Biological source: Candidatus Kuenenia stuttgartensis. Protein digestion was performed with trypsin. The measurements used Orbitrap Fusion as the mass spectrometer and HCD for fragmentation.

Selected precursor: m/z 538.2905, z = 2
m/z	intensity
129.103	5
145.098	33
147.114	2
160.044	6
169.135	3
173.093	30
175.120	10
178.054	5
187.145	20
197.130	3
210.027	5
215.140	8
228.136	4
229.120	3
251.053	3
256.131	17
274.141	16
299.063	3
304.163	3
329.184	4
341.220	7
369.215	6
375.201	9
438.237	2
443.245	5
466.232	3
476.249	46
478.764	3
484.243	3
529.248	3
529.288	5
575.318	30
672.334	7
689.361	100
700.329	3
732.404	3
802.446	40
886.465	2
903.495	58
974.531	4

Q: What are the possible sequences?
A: TATLNVTAER (0.99)

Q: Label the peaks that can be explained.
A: 175.120 (y_1+), 304.163 (y_2+), 375.201 (y_3+), 476.249 (y_4+), 575.318 (y_5+), 689.361 (y_6+), 802.446 (y_7+), 903.495 (y_8+), 974.531 (y_9+), 173.093 (b_2+), 274.141 (b_3+), 672.334 (y_6-NH3+), 886.465 (y_8-NH3+), 443.245 (y_8-H2O++), 478.764 (y_9-H2O++), 256.131 (b_3-H2O+), 369.215 (b_4-H2O+), 484.243 (b_5-NH3+), 145.098 (a_2+), 529.288 (p-H2O++), 187.145 (internal TL-CO), 197.130 (internal TL-H2O), 215.140 (internal TL), 228.136 (internal LN), 329.184 (internal TLN)

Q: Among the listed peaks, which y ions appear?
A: y1, y2, y3, y4, y5, y6, y7, y8 and y9.

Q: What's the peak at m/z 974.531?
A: That's y_9+ at m/z 974.531, in other words the last 9 residues (ATLNVTAER), charge 1+.